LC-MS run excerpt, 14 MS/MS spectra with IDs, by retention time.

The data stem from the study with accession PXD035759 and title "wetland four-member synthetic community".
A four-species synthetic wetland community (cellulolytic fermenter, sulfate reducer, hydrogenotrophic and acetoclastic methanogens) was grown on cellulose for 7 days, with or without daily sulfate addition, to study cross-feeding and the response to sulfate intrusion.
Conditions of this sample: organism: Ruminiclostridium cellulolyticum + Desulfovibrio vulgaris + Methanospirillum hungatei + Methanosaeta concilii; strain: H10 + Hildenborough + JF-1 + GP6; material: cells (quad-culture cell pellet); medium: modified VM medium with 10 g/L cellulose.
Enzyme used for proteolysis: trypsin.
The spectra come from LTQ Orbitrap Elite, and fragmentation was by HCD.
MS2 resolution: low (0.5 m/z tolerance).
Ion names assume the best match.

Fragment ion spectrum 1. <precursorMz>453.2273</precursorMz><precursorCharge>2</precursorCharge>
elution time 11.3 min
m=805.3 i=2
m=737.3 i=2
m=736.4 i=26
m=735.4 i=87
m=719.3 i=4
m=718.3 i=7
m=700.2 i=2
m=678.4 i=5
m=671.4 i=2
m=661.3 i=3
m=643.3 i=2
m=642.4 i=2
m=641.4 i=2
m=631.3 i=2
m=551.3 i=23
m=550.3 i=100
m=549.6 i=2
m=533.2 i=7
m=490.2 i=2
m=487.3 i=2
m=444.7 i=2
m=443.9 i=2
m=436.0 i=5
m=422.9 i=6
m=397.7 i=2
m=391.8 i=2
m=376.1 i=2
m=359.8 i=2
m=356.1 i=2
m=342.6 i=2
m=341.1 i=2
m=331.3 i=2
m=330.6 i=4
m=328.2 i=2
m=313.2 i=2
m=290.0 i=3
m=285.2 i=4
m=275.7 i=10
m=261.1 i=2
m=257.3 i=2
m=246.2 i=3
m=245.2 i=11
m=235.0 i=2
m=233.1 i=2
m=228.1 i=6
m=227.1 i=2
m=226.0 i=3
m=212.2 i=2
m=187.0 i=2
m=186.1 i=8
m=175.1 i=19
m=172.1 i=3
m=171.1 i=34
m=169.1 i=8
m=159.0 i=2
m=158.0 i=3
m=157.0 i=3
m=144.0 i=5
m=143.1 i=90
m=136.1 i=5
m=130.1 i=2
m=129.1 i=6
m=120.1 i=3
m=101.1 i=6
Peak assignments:
  175.1 y1
  290.0 y2
  550.3 y4
  275.7 y4++
  678.4 y5
  735.4 y6
  171.1 b2
  228.1 b3
  356.1 b4
  533.2 y4-NH3
  661.3 y5-NH3
  718.3 y6-NH3
  143.1 a2
  136.1 imm(Y)
  551.3 y4 iso1
  719.3 y6-NH3 iso1
  736.4 y6 iso1
Rank 1: AVGQPYDR 99%
Explained intensity: 75% | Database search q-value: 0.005 | Organism: Ruminiclostridium cellulolyticum

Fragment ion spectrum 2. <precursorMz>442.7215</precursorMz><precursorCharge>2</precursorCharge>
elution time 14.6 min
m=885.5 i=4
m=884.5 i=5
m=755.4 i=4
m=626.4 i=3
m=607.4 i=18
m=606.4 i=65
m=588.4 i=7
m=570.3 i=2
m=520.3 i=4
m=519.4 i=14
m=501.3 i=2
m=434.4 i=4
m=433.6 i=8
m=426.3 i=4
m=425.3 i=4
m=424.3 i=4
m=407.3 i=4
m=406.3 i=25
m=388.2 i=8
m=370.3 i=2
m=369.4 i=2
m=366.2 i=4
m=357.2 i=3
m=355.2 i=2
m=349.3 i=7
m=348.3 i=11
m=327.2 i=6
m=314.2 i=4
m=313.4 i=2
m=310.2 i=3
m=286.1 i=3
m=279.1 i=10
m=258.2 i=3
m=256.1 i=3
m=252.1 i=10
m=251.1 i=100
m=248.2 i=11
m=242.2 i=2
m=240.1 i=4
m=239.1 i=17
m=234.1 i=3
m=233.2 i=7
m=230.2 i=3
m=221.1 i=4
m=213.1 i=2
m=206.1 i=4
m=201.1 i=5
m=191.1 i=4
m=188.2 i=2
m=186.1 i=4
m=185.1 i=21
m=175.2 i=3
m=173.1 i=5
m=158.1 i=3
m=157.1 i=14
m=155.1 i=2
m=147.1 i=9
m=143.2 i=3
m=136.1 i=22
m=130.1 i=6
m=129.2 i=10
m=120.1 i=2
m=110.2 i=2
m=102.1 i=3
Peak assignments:
  147.1 y1
  248.2 y2
  349.3 y3
  406.3 y4
  519.4 y5
  606.4 y6
  279.1 b2
  366.2 b3
  129.2 y1-H2O
  230.2 y2-H2O
  388.2 y4-H2O
  501.3 y5-H2O
  588.4 y6-H2O
  251.1 a2
  136.1 imm(Y)
  407.3 y4 iso1
  520.3 y5 iso1
  607.4 y6 iso1
Rank 1: DYSIGTTK 99%
Explained intensity: 59% | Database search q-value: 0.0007 | Organism: Ruminiclostridium cellulolyticum

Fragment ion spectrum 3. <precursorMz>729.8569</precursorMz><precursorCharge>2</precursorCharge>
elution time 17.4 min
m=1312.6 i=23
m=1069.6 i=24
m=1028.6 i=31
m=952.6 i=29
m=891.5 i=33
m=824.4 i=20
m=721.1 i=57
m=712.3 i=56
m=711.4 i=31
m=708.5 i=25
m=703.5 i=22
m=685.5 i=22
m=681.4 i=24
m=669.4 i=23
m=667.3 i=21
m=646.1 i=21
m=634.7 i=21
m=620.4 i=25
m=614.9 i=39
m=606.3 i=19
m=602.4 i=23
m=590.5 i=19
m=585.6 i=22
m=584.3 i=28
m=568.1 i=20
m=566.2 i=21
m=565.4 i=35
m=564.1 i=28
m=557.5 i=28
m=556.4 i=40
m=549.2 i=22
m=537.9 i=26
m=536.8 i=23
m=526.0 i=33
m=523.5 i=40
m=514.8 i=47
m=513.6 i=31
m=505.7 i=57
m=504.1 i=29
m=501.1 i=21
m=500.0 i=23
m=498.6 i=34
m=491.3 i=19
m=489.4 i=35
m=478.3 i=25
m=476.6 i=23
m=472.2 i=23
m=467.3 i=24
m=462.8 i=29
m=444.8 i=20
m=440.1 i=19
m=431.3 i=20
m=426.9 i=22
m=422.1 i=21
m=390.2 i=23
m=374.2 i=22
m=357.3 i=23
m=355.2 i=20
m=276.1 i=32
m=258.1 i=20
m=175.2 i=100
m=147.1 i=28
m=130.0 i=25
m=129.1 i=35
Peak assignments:
  147.1 y1
  276.1 y2
  390.2 y3
  489.4 y4
  590.5 y5
  703.5 y6
  891.5 y8
  1028.6 y9
  514.8 y9++
  565.4 y10++
  614.9 y11++
  431.3 b4
  568.1 b5
  669.4 b6
  1069.6 b10
  1312.6 b12
  129.1 y1-H2O
  258.1 y2-H2O
  472.2 y4-NH3
  685.5 y6-H2O
  952.6 b9-H2O
  721.1 precursor-H2O++
Rank 1: DDVTHTSLTVNEK 99%
Explained intensity: 35% | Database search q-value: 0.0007 | Organism: Ruminiclostridium cellulolyticum

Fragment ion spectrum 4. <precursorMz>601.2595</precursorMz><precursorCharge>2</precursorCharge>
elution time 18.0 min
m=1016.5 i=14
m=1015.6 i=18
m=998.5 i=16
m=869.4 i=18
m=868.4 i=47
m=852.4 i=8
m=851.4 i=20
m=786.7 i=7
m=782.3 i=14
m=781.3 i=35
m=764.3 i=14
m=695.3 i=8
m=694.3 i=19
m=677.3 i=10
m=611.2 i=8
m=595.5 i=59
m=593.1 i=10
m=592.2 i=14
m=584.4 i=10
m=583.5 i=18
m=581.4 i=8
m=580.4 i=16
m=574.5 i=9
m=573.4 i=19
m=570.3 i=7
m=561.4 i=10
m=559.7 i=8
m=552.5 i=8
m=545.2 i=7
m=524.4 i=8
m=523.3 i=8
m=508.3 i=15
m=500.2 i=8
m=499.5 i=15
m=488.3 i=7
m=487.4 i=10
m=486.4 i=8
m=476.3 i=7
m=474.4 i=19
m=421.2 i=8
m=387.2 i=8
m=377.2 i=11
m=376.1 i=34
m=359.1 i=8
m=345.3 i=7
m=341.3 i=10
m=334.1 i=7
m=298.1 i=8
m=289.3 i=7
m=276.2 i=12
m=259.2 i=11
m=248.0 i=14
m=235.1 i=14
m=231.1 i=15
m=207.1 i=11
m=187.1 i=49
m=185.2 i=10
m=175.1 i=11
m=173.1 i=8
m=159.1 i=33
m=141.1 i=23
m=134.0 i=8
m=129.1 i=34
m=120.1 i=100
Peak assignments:
  134.0 y1
  376.1 y3
  523.3 y4
  580.4 y5
  694.3 y6
  781.3 y7
  868.4 y8
  1015.6 y9
  187.1 b2
  334.1 b3
  421.2 b4
  231.1 y2-NH3
  677.3 y6-NH3
  851.4 y8-NH3
  998.5 y9-NH3
  159.1 a2
  508.3 b5 or y9++
  592.2 precursor-H2O++
  120.1 imm(F)
  377.2 y3 iso1
  581.4 y5 iso1
  695.3 y6 iso1
  782.3 y7 iso1
  852.4 y8-NH3 iso1
  869.4 y8 iso1
  1016.5 y9 iso1
Rank 1: GEFSSNGFKND 99%
Explained intensity: 54% | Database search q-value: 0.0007 | Organism: Ruminiclostridium cellulolyticum

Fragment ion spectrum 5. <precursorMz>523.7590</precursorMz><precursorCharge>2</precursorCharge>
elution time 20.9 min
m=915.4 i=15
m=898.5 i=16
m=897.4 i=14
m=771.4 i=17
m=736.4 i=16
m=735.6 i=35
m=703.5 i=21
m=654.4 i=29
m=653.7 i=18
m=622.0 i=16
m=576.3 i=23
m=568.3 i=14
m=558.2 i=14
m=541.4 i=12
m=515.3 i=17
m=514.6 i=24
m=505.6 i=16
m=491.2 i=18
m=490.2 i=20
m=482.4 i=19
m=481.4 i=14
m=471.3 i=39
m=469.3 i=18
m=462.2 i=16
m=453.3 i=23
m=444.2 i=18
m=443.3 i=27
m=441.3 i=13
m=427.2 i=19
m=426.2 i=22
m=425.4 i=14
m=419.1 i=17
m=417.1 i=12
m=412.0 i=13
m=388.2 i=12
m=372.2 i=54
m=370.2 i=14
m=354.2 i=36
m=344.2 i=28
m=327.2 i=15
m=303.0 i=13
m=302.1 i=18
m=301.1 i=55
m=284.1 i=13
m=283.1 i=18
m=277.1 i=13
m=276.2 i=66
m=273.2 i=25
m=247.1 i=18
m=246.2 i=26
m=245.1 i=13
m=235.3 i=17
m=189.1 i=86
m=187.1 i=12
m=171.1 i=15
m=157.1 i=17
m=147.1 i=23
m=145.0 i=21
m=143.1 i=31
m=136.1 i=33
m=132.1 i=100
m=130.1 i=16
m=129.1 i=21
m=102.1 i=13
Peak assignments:
  132.1 y1
  189.1 y2
  276.2 y3
  462.2 y5
  576.3 y6
  157.1 b2
  301.1 b4
  372.2 b5
  471.3 b6
  771.4 b9
  915.4 b11
  171.1 y2-H2O
  558.2 y6-H2O
  283.1 b4-H2O
  354.2 b5-H2O
  453.3 b6-H2O
  568.3 b7-NH3
  897.4 b11-H2O
  129.1 a2
  273.2 a4
  344.2 a5
Rank 1: VGSGAVNGESGL 99%
Explained intensity: 47% | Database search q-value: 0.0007 | Organism: Ruminiclostridium cellulolyticum

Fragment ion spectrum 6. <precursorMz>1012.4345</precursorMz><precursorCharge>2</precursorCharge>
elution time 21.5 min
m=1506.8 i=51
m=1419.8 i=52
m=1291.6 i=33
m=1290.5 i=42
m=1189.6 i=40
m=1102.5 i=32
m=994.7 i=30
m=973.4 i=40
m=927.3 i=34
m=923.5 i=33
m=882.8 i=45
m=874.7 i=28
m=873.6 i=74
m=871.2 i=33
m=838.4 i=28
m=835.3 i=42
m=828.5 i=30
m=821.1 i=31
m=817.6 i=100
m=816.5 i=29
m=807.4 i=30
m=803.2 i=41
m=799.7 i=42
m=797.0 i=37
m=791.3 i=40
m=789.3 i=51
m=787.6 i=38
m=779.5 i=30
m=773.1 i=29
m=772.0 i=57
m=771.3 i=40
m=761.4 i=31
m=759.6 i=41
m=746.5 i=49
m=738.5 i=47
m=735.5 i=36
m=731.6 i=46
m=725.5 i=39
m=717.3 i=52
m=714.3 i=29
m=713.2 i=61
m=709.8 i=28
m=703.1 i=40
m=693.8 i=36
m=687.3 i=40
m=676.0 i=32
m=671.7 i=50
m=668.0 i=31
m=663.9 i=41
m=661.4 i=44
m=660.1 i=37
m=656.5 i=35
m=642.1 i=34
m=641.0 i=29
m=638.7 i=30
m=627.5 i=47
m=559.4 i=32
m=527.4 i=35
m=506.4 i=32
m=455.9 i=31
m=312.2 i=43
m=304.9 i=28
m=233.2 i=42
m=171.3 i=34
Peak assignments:
  312.2 y2
  627.5 y5
  973.4 y7
  1102.5 y8
  1189.6 y9
  1290.5 y10
  1419.8 y11
  1506.8 y12
  882.8 y14++
  835.3 b7
  828.5 y6-NH3
  233.2 a2
  807.4 a7
  1291.6 y10 iso1
Rank 1: FIEQSETSEQW(diox)ADEHR 85%
Explained intensity: 23% | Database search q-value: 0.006 | Organism: Ruminiclostridium cellulolyticum

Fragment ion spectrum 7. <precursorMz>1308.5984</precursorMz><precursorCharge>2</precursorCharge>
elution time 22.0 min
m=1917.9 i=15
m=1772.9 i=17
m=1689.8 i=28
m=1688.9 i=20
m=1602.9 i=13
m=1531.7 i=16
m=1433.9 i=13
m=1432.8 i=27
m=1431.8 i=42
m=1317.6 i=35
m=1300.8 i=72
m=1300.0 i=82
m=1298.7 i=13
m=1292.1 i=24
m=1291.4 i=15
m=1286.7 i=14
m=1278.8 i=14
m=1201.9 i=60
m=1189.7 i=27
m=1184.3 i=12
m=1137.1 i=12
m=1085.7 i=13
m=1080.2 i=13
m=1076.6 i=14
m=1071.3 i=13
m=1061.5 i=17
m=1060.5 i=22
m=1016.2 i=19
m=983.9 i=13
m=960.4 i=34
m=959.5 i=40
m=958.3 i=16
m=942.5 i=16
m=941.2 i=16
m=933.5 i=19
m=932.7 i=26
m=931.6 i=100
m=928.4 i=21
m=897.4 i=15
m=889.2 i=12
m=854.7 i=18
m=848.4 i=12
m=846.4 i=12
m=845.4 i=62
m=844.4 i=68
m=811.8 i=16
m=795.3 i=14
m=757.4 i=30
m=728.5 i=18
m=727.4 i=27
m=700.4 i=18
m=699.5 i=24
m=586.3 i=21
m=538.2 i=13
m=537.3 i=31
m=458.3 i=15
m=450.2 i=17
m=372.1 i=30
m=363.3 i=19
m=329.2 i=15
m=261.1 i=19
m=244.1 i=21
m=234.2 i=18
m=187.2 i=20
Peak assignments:
  234.2 y2
  363.3 y3
  450.2 y4
  537.3 y5
  700.4 y6
  757.4 y7
  844.4 y8
  959.5 y9
  1060.5 y10
  1317.6 y12
  1431.8 y13
  1688.9 y16
  1917.9 y18
  1016.2 y19++
  1080.2 y20++
  1201.9 y22++
  329.2 b3
  458.3 b4
  586.3 b5
  699.5 b6
  928.4 b8
  1772.9 b16
  942.5 y9-NH3
  795.3 b7-H2O
  187.2 a2
  1300.0 precursor-H2O++
  538.2 y5 iso1
  1061.5 y10 iso1
  1432.8 y13 iso1
Rank 1: TINEQLNDSAVNEKTN(deam)SGYSSESK 90% / TINEQLNDSAVN(deam)EKTNSGYSSESK 5%
These differ only in where the modification sits.
Explained intensity: 49% | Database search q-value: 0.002 | Organism: Ruminiclostridium cellulolyticum

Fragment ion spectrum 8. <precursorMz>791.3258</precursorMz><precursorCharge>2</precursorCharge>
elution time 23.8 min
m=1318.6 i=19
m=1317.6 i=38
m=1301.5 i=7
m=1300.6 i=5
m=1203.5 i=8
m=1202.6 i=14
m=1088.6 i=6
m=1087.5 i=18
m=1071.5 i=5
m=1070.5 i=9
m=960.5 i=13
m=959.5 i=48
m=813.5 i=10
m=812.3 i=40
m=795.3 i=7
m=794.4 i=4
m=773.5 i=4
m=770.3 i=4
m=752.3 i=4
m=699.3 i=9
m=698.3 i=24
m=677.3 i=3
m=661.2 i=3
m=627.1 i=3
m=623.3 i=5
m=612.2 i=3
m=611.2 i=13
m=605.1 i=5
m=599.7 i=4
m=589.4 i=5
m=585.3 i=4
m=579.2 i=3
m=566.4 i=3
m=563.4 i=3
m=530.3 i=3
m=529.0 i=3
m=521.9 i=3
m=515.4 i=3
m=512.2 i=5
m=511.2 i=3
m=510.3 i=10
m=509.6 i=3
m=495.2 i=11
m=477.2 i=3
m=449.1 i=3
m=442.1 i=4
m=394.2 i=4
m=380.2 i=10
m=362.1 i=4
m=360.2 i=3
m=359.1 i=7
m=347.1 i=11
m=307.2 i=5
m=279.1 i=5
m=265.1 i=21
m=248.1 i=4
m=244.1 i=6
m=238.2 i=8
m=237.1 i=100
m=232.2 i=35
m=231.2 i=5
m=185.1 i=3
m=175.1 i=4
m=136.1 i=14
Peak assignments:
  175.1 y1
  232.2 y2
  347.1 y3
  510.3 y4
  611.2 y5
  698.3 y6
  812.3 y7
  959.5 y8
  1087.5 y9
  1202.6 y10
  1317.6 y11
  265.1 b2
  380.2 b3
  495.2 b4
  623.3 b5
  770.3 b6
  794.4 y7-H2O
  795.3 y7-NH3
  1070.5 y9-NH3
  1300.6 y11-NH3
  248.1 b2-NH3
  362.1 b3-H2O
  477.2 b4-H2O
  605.1 b5-H2O
  752.3 b6-H2O
  237.1 a2
  136.1 imm(Y)
  511.2 y4 iso1
  612.2 y5 iso1
  699.3 y6 iso1
  813.5 y7 iso1
  960.5 y8 iso1
  1071.5 y9-NH3 iso1
  1088.6 y9 iso1
  1203.5 y10 iso1
  1318.6 y11 iso1
Rank 1: TYDDQFNSTYDGR 99%
Explained intensity: 82% | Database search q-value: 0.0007 | Organism: Ruminiclostridium cellulolyticum

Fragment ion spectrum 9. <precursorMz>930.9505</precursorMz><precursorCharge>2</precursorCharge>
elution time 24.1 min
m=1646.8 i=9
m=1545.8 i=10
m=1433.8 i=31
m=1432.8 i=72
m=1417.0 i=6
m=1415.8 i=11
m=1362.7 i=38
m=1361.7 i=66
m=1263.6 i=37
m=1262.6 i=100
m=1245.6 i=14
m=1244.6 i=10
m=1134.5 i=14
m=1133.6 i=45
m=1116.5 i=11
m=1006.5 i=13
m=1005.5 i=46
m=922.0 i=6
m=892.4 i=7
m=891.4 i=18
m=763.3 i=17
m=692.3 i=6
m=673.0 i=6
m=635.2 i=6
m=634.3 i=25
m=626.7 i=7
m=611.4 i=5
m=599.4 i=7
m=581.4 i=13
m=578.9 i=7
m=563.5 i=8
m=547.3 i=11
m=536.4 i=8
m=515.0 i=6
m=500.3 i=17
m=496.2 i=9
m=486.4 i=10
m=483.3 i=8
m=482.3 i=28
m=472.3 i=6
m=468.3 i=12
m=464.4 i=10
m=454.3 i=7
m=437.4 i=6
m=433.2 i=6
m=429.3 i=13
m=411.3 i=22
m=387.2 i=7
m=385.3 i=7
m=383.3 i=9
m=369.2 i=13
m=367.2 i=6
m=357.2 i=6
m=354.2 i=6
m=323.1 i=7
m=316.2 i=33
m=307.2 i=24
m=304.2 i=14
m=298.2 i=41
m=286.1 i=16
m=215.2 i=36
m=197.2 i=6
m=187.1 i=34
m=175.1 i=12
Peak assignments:
  175.1 y1
  304.2 y2
  433.2 y3
  547.3 y4
  634.3 y5
  763.3 y6
  891.4 y7
  1005.5 y8
  1133.6 y9
  1262.6 y10
  1361.7 y11
  1432.8 y12
  1545.8 y13
  1646.8 y14
  215.2 b2
  316.2 b3
  429.3 b4
  500.3 b5
  599.4 b6
  286.1 y2-H2O
  1116.5 y9-NH3
  1244.6 y10-H2O
  1245.6 y10-NH3
  197.2 b2-H2O
  298.2 b3-H2O
  411.3 b4-H2O
  482.3 b5-H2O
  581.4 b6-H2O
  187.1 a2
  472.3 a5
  922.0 precursor-H2O++
  635.2 y5 iso1
  892.4 y7 iso1
  1006.5 y8 iso1
  1134.5 y9 iso1
  1263.6 y10 iso1
  1362.7 y11 iso1
  1433.8 y12 iso1
Rank 1: TLTIAVEQNQESNEER 99%
Explained intensity: 81% | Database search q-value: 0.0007 | Organism: Ruminiclostridium cellulolyticum

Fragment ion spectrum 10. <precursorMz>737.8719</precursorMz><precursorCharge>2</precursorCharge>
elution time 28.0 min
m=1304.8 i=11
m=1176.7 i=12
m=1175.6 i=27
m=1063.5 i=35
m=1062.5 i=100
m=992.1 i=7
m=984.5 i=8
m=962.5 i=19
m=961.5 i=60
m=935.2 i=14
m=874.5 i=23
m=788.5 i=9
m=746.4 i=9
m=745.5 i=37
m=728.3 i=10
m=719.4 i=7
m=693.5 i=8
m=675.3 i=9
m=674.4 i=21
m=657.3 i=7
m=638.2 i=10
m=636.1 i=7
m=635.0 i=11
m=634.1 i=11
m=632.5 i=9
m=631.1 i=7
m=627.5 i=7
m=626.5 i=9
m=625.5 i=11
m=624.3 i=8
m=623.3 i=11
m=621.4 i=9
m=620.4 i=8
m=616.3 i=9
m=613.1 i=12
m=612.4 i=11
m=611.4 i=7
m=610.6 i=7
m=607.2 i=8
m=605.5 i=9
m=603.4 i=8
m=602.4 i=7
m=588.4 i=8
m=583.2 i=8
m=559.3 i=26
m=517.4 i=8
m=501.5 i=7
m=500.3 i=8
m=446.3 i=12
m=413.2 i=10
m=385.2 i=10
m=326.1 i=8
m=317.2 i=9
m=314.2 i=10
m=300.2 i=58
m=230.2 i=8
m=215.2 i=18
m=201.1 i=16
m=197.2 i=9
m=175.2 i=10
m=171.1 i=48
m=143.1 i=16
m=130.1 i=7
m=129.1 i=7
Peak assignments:
  175.2 y1
  317.2 y3
  446.3 y4
  559.3 y5
  674.4 y6
  745.5 y7
  874.5 y8
  961.5 y9
  1062.5 y10
  1175.6 y11
  588.4 y11++
  1304.8 y12
  171.1 b2
  300.2 b3
  413.2 b4
  657.3 y6-NH3
  143.1 a2
  385.2 a4
  675.3 y6 iso1
  746.4 y7 iso1
  962.5 y9 iso1
  1063.5 y10 iso1
  1176.7 y11 iso1
Rank 1: VAQ(deam)ITSEADLEAAR 99%
Explained intensity: 61% | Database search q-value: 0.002 | Organism: Methanothrix soehngenii

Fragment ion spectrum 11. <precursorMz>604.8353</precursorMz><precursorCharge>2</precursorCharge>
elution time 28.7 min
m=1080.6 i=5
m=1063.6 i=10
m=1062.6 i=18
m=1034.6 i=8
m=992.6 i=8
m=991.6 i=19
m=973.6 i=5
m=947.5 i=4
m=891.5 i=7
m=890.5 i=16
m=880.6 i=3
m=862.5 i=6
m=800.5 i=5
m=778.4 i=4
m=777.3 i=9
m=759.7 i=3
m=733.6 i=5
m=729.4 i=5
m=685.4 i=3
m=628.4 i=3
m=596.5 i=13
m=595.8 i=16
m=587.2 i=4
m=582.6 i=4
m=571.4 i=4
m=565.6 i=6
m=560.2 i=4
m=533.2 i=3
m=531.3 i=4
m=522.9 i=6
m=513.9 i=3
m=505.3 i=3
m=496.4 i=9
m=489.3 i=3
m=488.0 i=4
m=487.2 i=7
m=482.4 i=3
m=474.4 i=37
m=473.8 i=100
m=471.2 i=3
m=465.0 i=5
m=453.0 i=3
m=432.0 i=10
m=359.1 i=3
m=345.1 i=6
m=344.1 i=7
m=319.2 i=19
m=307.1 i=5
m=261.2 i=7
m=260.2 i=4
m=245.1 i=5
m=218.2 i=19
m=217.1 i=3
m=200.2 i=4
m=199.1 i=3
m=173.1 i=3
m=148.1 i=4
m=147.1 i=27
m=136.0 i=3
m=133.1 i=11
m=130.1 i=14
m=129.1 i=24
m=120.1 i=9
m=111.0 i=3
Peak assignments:
  147.1 y1
  218.2 y2
  319.2 y3
  733.6 y7
  473.8 y9++
  531.3 y10++
  777.3 b7
  890.5 b8
  991.6 b9
  496.4 b9++
  1062.6 b10
  129.1 y1-H2O
  200.2 y2-H2O
  245.1 b2-H2O
  571.4 b5-H2O
  862.5 a8
  1034.6 a10
  595.8 precursor-H2O++
  778.4 b7 iso1
  891.5 b8 iso1
  992.6 b9 iso1
  1063.6 b10 iso1
Rank 1: FDGRLSTITAK 99%
Explained intensity: 59% | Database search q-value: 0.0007 | Organism: Ruminiclostridium cellulolyticum

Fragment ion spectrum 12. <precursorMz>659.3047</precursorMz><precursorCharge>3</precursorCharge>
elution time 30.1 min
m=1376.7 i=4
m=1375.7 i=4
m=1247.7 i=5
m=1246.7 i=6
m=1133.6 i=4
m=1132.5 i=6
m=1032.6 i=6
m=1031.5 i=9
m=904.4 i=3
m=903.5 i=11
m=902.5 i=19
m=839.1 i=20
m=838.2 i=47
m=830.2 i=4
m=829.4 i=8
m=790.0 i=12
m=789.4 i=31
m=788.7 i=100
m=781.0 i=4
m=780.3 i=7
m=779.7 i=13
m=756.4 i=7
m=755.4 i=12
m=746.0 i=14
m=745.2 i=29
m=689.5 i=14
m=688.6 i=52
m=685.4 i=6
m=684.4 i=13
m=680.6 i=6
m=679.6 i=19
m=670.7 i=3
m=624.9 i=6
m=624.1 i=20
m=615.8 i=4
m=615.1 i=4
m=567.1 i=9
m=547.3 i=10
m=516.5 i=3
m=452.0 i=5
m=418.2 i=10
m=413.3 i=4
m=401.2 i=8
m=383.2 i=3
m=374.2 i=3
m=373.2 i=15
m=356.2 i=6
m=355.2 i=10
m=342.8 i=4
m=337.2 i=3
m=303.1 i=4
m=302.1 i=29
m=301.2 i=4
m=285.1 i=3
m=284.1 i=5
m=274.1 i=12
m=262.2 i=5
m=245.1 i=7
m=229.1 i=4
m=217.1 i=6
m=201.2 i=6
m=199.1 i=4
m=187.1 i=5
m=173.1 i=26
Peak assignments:
  262.2 y2
  418.2 y4
  547.3 y5
  684.4 y6
  342.8 y6++
  755.4 y7
  452.0 y8++
  1031.5 y9
  516.5 y9++
  1132.5 y10
  567.1 y10++
  1246.7 y11
  624.1 y11++
  1375.7 y12
  688.6 y12++
  745.2 y13++
  788.7 y14++
  838.2 y15++
  173.1 b2
  302.1 b3
  401.2 b4
  245.1 y2-NH3
  284.1 b3-H2O
  383.2 b4-H2O
  274.1 a3
  373.2 a4
  779.7 b14++ or y14-H2O++
  902.5 y8 or y16++
  685.4 y6 iso1
  756.4 y7 iso1
  1032.6 y9 iso1
  1133.6 y10 iso1
  1247.7 y11 iso1
  1376.7 y12 iso1
Rank 1: GN(deam)EVSIENTEFAHEGVSR 98%
Explained intensity: 69% | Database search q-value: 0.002 | Organism: Ruminiclostridium cellulolyticum

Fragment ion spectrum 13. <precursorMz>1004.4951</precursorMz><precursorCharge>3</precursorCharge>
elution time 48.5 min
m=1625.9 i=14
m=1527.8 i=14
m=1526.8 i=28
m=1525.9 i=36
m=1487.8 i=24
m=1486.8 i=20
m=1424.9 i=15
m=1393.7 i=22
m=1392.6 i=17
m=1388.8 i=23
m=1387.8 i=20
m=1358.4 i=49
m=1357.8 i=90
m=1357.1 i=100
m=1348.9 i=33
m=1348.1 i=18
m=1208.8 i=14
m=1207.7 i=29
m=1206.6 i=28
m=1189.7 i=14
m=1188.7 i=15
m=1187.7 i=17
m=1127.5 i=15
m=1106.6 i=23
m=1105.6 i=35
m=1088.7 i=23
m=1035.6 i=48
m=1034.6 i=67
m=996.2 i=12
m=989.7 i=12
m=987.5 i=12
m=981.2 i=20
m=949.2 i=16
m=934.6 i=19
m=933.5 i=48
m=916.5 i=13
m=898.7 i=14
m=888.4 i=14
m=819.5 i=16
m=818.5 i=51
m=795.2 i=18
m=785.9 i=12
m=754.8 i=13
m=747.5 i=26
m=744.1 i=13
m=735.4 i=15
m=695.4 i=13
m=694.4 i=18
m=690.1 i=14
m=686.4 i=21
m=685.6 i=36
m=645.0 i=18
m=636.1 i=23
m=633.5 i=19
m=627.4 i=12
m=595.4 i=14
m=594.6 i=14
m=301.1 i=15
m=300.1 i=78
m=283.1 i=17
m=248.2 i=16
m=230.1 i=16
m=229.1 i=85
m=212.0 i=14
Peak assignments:
  248.2 y2
  633.5 y6
  747.5 y7
  818.5 y8
  933.5 y9
  1034.6 y10
  1105.6 y11
  1206.6 y12
  1525.9 y14
  1357.1 y25++
  1392.6 y26++
  229.1 b2
  300.1 b3
  916.5 b8
  1187.7 b11
  594.6 b11++
  645.0 b12++
  1387.8 b13
  694.4 b13++
  1486.8 b14
  744.1 b14++
  989.7 b18++
  283.1 b3-NH3
  819.5 y8 iso1
  934.6 y9 iso1
  1035.6 y10 iso1
  1106.6 y11 iso1
  1188.7 b11 iso1
  1526.8 y14 iso1
Rank 1: NNAPEAYRLGTTVVTW(diox)TATDANGNTITK 85%
Explained intensity: 56% | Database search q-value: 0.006 | Organism: Ruminiclostridium cellulolyticum

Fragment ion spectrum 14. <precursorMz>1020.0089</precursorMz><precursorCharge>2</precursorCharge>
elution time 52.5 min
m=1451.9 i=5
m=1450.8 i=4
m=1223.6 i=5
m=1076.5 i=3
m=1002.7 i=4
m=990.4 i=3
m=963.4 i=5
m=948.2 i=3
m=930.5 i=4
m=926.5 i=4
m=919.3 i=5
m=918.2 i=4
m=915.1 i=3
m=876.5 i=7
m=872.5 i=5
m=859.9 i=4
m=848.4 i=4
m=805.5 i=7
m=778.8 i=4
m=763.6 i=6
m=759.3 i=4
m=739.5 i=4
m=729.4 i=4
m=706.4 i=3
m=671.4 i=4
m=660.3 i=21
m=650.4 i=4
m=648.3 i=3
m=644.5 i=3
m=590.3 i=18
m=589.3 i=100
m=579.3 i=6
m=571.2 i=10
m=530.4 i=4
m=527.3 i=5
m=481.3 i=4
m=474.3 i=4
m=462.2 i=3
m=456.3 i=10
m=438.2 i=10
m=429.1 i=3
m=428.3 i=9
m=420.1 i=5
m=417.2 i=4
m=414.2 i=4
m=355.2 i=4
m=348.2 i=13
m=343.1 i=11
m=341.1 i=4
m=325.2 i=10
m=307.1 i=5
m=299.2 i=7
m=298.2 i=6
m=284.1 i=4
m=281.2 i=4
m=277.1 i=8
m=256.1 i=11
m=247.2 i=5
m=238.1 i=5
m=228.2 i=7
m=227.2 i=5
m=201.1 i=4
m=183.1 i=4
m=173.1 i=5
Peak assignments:
  247.2 y2
  589.3 y6
  660.3 y7
  759.3 y8
  963.4 y10
  277.1 b2
  348.2 b3
  872.5 b8
  1076.5 b10
  1223.6 b11
  1450.8 b14
  417.2 y4-H2O
  474.3 y5-H2O
  571.2 y6-H2O
  644.5 a6
  590.3 y6 iso1
Rank 1: LYAINPEAGFFGVAPGTSLD 90%
Explained intensity: 46% | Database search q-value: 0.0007 | Organism: Ruminiclostridium cellulolyticum